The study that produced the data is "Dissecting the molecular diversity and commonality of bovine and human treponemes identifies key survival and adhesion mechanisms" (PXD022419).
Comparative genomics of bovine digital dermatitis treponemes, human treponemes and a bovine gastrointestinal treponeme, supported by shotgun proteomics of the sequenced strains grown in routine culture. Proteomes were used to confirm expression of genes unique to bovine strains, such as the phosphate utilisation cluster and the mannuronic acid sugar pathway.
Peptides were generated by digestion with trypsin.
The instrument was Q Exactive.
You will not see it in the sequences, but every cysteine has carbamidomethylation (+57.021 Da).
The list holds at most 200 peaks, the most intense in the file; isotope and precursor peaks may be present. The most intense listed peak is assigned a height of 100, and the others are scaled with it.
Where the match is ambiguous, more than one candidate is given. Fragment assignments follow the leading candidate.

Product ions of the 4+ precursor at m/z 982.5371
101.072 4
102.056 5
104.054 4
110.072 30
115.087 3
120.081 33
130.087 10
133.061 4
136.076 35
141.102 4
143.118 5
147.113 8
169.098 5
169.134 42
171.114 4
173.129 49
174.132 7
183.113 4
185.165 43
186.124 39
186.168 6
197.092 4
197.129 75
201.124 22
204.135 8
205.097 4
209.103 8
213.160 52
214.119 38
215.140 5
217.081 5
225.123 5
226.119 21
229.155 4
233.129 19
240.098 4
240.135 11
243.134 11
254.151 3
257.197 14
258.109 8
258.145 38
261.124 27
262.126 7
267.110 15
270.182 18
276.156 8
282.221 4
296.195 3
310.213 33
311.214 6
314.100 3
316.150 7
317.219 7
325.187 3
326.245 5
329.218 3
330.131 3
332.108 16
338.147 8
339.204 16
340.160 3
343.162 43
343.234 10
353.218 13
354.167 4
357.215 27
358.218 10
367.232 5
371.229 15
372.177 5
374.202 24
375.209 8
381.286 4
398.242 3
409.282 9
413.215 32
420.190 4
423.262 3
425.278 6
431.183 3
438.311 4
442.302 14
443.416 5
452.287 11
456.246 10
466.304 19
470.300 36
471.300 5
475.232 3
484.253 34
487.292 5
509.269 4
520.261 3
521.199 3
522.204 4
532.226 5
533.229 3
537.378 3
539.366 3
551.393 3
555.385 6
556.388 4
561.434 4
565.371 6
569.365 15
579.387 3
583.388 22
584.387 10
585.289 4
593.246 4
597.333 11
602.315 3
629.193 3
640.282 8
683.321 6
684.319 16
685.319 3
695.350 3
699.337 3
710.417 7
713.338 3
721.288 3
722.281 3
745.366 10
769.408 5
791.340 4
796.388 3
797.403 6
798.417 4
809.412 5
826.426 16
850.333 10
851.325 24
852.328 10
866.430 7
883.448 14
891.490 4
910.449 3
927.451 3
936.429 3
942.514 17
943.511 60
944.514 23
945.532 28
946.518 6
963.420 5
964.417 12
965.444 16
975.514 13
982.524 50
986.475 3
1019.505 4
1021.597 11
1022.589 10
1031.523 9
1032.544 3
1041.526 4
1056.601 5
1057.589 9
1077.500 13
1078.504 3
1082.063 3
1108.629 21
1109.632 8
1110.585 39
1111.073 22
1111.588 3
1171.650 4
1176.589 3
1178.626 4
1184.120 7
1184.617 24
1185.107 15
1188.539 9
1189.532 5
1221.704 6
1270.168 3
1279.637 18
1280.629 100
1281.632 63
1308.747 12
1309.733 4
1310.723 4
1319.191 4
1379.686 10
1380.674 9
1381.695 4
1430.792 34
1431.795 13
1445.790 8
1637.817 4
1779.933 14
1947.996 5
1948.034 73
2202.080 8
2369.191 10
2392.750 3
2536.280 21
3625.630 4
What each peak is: [(147.113, "y1"), (276.156, "y2"), (413.215, "y3"), (484.253, "y4"), (597.333, "y5"), (710.417, "y6"), (1021.597, "y9"), (1108.629, "y10"), (1221.704, "y11"), (1308.747, "y12"), (1445.790, "y13"), (1779.933, "y17"), (1948.034, "y19"), (1031.523, "y20++"), (1082.063, "y21++"), (1110.585, "y22++"), (1184.120, "y23++"), (214.119, "b2"), (343.162, "b3"), (456.246, "b4"), (585.289, "b5"), (713.338, "b6"), (826.426, "b7"), (883.448, "b8"), (1178.626, "b11"), (130.087, "y1-NH3"), (258.145, "y2-H2O"), (2202.080, "y22-H2O"), (197.092, "b2-NH3"), (809.412, "b7-NH3"), (866.430, "b8-NH3"), (1430.792, "b14-NH3"), (186.124, "a2"), (982.524, "parent++++"), (226.119, "internal PAG"), (254.151, "internal GVP"), (270.182, "internal LGV"), (296.195, "internal VPV"), (310.213, "internal PVI"), (338.147, "internal AHE"), (340.160, "internal NPAG"), (353.218, "internal GVPV"), (354.167, "internal ELE-H2O"), (367.232, "internal LGVP"), (372.177, "internal ELE"), (409.282, "internal VPVI"), (466.304, "internal PVIVG"), (579.387, "internal PVIVGI"), (101.072, "imm. Q"), (102.056, "imm. E"), (110.072, "imm. H"), (120.081, "imm. F"), (136.076, "imm. Y"), (311.214, "internal PVI isotope"), (1109.632, "y10 isotope"), (1431.795, "b14-NH3 isotope")]
Suggested sequence: NVELEQLGVPVIVGIFGTNPAGGGYHSISPTILIAHEK
Posterior probability: 0.99
PTMs: none
Formula: C179H284N46O53
Bonds covered: 25 of 37
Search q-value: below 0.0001
Residues whose order the peaks leave open: N1-V2, V9-V11, I12-I15, P20-A21, G22-Y25, P30-I32